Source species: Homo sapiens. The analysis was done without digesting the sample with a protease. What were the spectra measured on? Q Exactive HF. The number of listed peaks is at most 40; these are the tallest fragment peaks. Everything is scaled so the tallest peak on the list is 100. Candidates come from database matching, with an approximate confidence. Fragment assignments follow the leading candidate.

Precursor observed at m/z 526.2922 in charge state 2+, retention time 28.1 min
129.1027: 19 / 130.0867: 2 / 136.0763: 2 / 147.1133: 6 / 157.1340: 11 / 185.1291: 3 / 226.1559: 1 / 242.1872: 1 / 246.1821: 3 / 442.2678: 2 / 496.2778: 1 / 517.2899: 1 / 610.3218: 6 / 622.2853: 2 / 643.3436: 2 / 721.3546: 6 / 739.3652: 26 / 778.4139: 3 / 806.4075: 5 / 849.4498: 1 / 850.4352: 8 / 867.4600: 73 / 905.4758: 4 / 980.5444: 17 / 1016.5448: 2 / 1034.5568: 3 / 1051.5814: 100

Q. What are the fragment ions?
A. y(1) +K = 147.1133, y(2) +V = 246.1821, y(4) +SY = 496.2778, y(5) +N = 610.3218, y(6) +E = 739.3652, y(7) +K = 867.4600, y(8) +L = 980.5444, b(2) +AL = 185.1291, b(4) +KE = 442.2678, b(6) +NS = 643.3436, b(7) +Y = 806.4075, b(8) +V = 905.4758, y(1)-H2O = 129.1027, y(1)-NH3 = 130.0867, y(6)-H2O = 721.3546, y(7)-H2O = 849.4498, y(7)-NH3 = 850.4352, a(2) = 157.1340, a(7) = 778.4139, p-H2O++ = 517.2899, p = 1051.5814, int LK = 242.1872, Y immonium = 136.0763

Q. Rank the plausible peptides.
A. ALKENSYVK
Probability: 0.99

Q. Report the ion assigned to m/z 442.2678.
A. The ion observed at m/z 442.2678 is b(4). It represents the first 4 residues (ALKE), charge 1+.

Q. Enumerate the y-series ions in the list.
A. y1, y2, y4, y5, y6, y7 and y8.